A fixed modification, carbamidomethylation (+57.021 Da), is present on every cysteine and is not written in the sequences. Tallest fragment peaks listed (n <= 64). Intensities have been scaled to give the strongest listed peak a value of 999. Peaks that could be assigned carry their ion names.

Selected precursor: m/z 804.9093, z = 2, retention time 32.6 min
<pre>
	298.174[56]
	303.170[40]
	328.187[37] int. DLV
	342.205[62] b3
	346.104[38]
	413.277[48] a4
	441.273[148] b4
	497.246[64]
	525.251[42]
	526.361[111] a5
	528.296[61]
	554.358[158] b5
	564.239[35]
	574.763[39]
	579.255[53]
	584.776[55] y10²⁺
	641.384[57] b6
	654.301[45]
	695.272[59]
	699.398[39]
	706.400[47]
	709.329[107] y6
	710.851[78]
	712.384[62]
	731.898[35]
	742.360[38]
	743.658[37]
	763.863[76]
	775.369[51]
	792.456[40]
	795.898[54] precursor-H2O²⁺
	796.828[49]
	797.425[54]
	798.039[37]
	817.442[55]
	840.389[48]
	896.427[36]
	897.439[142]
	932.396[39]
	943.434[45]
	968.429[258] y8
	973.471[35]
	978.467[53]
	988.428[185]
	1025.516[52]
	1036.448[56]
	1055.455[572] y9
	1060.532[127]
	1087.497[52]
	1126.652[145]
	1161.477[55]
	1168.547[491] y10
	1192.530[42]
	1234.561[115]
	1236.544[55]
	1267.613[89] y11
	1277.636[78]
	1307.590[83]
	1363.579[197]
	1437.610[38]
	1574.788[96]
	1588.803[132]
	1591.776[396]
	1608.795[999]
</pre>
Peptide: IDLVLSCVDNYAAR (0.90)
Modifications: only the fixed ones
Chemical formula: C69H113N19O23S
Mass error: +3.9 ppm
Precursor neutral mass: 1607.804 Da

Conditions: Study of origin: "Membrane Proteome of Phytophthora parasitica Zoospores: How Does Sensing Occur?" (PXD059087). Species sampled: Phytophthora nicotianae. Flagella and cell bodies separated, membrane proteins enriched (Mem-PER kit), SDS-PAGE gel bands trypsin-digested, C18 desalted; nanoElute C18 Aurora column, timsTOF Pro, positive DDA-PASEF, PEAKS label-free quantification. Experimental condition: material: zoospore flagella membrane fraction; time: zoospore stage; medium: V8 liquid medium, then 2% water agar for 7 days, zoospores released in water; extract: membrane-enriched (Mem-PER), SDS-PAGE gel band in-gel tryptic digest. The proteins were cleaved with trypsin. Instrument for these spectra: timsTOF Pro.